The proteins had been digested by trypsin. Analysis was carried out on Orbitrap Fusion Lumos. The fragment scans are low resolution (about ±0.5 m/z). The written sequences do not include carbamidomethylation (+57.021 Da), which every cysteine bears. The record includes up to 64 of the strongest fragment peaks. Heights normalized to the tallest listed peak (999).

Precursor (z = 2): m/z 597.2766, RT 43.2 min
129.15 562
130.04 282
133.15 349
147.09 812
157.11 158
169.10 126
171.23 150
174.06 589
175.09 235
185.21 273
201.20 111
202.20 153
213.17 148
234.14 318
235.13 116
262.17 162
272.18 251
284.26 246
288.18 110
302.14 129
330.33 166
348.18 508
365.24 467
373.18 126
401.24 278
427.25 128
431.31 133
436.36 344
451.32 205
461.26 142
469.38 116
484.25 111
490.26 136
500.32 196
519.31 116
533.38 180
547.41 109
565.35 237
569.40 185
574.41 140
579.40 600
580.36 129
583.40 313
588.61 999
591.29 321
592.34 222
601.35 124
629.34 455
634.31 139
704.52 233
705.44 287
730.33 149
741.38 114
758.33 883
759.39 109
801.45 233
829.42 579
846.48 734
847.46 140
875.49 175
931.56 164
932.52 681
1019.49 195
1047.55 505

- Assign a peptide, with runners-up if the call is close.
  RDEVEEAW(+31.99)K, probability 0.90

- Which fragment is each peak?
  147.09  y1
365.24  y2
436.36  y3
565.35  y4
519.31  y8^2
272.18  b2
401.24  b3
500.32  b4
629.34  b5
758.33  b6
829.42  b7
1047.55  b8
741.38  b6-17
129.15  a1
373.18  a3
601.35  a5
801.45  a7
1019.49  y8-18 or a8
588.61  prec-18^2
759.39  b6 M+1

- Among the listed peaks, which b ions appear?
  b2, b3, b4, b5, b6, b7 and b8.